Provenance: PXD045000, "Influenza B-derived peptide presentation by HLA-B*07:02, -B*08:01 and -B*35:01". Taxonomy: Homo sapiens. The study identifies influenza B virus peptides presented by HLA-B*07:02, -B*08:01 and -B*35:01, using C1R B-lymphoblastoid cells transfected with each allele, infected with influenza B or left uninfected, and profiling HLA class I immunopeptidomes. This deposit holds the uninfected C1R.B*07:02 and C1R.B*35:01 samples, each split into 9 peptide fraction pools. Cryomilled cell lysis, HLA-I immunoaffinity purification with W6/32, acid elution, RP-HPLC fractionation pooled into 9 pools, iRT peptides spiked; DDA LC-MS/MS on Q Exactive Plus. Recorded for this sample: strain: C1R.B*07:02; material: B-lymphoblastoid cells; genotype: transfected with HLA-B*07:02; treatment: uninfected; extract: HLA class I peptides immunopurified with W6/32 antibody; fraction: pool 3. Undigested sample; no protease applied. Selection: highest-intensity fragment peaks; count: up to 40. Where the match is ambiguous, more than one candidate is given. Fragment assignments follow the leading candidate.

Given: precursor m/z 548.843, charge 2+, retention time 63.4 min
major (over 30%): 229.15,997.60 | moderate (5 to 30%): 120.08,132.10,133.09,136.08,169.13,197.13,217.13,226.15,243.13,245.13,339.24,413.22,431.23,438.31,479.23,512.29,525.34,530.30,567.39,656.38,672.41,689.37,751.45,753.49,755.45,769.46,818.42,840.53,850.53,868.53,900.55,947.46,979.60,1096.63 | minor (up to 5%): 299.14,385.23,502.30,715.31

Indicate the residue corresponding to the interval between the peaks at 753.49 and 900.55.
Between the peaks lies a gap of 147.06, matching phenylalanine (F), for which the residue mass is 147.07.

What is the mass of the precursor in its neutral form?
The value is 1095.671 Da, the product of (m/z − 1.00728) and 2.

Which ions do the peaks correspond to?
y(1) at 132.10 | y(2) at 229.15 | y(5) at 567.39 | y(7) at 753.49 | y(8) at 900.55 | y(9) at 997.60 | b(2) at 197.13 | b(4) at 431.23 | b(5) at 530.30 | b(7) at 755.45 | b(8) at 868.53 | y(9)-H2O at 979.60 | b(4)-H2O at 413.22 | b(5)-H2O at 512.29 | b(8)-H2O at 850.53 | a(2) at 169.13 | a(5) at 502.30 | int PF-CO at 217.13 | int PK at 226.15 | int PF at 245.13 | int PKI at 339.24 | int VPKI at 438.31 | int PFSVPK at 656.38 | imm F at 120.08

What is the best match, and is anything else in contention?
1) VPFSVPKIPL (99%)